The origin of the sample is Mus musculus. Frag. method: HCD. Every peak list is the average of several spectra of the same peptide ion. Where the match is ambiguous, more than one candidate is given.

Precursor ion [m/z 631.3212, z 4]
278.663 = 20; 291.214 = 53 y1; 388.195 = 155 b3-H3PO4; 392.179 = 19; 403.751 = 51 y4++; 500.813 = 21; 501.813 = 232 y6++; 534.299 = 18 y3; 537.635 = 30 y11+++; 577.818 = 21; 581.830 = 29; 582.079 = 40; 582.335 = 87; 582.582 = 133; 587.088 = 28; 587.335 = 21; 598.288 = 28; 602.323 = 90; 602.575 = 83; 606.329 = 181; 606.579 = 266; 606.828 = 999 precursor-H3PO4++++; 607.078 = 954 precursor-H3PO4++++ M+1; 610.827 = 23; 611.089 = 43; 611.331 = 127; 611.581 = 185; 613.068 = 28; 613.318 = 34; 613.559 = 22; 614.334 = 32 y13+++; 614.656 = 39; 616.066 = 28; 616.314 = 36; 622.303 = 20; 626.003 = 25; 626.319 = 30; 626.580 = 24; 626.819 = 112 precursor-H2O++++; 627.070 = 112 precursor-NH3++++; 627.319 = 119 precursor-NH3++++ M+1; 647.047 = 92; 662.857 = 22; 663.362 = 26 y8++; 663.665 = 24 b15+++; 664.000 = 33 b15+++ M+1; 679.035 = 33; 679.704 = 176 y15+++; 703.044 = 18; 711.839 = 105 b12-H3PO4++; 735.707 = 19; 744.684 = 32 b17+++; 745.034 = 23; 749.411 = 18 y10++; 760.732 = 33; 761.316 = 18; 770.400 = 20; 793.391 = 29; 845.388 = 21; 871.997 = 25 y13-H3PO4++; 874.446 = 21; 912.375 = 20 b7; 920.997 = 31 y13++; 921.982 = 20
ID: [iTRAQ4plex]-SSS[Phospho]PVTELTARS[Phospho]PVK[iTRAQ4plex]QDK[iTRAQ4plex] - 65% or [iTRAQ4plex]-SS[Phospho]SPVTELTARS[Phospho]PVK[iTRAQ4plex]QDK[iTRAQ4plex] - 15% or [iTRAQ4plex]-SSSPVT[Phospho]ELTARS[Phospho]PVK[iTRAQ4plex]QDK[iTRAQ4plex] - 5% or [iTRAQ4plex]-S[Phospho]SSPVTELTARS[Phospho]PVK[iTRAQ4plex]QDK[iTRAQ4plex] - 5%
Localization is not certain.
Source protein: Serine/arginine repetitive matrix protein 2 (Srrm2, Q8BTI8) | Position in protein: 1066-1083 | Organism: Mus musculus